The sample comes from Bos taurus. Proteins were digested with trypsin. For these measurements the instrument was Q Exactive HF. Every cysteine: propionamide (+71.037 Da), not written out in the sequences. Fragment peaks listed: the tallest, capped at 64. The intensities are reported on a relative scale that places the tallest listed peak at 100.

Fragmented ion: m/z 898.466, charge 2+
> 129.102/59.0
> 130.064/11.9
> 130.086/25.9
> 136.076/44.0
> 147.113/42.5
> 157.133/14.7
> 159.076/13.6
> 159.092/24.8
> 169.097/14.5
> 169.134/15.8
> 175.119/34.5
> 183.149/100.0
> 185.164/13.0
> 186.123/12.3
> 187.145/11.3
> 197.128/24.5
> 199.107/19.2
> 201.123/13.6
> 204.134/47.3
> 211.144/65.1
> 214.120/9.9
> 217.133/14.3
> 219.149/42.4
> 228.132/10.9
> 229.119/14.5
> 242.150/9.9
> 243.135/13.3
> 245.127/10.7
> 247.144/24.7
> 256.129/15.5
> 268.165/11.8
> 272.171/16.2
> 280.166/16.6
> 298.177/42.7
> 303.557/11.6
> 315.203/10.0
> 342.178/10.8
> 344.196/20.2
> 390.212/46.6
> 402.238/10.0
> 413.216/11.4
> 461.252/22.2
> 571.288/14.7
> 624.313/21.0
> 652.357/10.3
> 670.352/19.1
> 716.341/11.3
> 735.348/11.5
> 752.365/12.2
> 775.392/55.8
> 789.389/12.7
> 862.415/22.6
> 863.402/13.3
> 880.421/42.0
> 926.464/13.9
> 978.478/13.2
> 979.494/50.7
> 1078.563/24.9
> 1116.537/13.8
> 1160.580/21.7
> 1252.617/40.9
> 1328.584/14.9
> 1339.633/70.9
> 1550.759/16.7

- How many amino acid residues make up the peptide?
  15 amino acid residues.

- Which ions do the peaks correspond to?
  147.113,y1 +K
204.134,y2 +G
390.212,y3 +W
461.252,y4 +A
624.313,y5 +Y
752.365,y6 +Q
880.421,y7 +Q
979.494,y8 +V
1078.563,y9 +V
1252.617,y10 +C
1339.633,y11 +S
775.392,y13 2+ +PL
247.144,b2 +VF
344.196,b3 +P
129.102,y1-H2O
130.086,y1-NH3
186.123,y2-H2O
735.348,y6-NH3
863.402,y7-NH3
219.149,a2
183.149,int(PL-CO)
201.123,int(LS)
211.144,int(PL)
217.133,int(FP-CO)
228.132,int(VQ)
245.127,int(FP)
280.166,int(PLS-H2O)
298.177,int(PLS)
571.288,int(PLSCV)
670.352,int(PLSCVV)
136.076,Y immonium
159.092,W immonium

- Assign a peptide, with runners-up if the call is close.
  1. VFPLSCVVQQYAWGK - 99%

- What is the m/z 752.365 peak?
  The ion observed at m/z 752.365 is y6. It represents the last 6 residues (QYAWGK), charge 1+.

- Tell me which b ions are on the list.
  b2 and b3.

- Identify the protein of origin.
  Mannose-6-phosphate isomerase (MPI, Q3SZI0), residues 6 to 20.

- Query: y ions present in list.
  y1, y2, y3, y4, y5, y6, y7, y8, y9, y10, y11 and y13.